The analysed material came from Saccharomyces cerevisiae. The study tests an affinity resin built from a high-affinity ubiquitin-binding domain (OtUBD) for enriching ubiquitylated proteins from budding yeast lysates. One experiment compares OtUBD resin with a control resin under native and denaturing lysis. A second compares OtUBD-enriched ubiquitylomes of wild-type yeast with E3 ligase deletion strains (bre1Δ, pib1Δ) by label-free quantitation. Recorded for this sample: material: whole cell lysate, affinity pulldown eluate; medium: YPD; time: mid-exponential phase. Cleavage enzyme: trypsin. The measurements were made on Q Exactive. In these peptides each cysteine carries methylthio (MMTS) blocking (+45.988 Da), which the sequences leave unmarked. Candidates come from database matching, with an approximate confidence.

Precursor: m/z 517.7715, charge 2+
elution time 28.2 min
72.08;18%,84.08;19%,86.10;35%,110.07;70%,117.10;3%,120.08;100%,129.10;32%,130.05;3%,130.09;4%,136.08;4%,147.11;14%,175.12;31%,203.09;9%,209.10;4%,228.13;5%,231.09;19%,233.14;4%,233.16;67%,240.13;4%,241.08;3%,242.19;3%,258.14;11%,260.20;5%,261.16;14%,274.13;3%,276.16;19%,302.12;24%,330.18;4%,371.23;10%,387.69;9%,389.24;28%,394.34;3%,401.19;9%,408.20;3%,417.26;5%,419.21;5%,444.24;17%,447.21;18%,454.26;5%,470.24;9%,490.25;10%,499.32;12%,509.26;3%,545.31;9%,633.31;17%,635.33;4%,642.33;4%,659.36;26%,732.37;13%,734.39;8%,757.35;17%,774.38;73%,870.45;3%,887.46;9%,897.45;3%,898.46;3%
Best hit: FLDNQNKR (prob. 99%)
Modified residues: none
Error: -2.0 ppm
Cleavages seen: 6 of 7
Residues whose order the peaks leave open: N6-K7
Annotation:
72.08;18% <none>,84.08;19% <imm. K-NH3>,86.10;35% <imm. L/I>,110.07;70% <none>,117.10;3% <none>,120.08;100% <imm. F>,129.10;32% <none>,130.05;3% <none>,130.09;4% <none>,136.08;4% <none>,147.11;14% <none>,175.12;31% <y1>,203.09;9% <none>,209.10;4% <none>,228.13;5% <none>,231.09;19% <none>,233.14;4% <none>,233.16;67% <a2>,240.13;4% <none>,241.08;3% <none>,242.19;3% <none>,258.14;11% <none>,260.20;5% <none>,261.16;14% <b2>,274.13;3% <none>,276.16;19% <none>,302.12;24% <none>,330.18;4% <y5²⁺>,371.23;10% <none>,387.69;9% <y6²⁺>,389.24;28% <none>,394.34;3% <none>,401.19;9% <none>,408.20;3% <none>,417.26;5% <y3>,419.21;5% <none>,444.24;17% <y7²⁺>,447.21;18% <none>,454.26;5% <none>,470.24;9% <none>,490.25;10% <none>,499.32;12% <none>,509.26;3% <p-NH3²⁺>,545.31;9% <y4>,633.31;17% <none>,635.33;4% <none>,642.33;4% <y5-NH3>,659.36;26% <y5>,732.37;13% <none>,734.39;8% <none>,757.35;17% <y6-NH3>,774.38;73% <y6>,870.45;3% <y7-NH3>,887.46;9% <y7>,897.45;3% <none>,898.46;3% <none>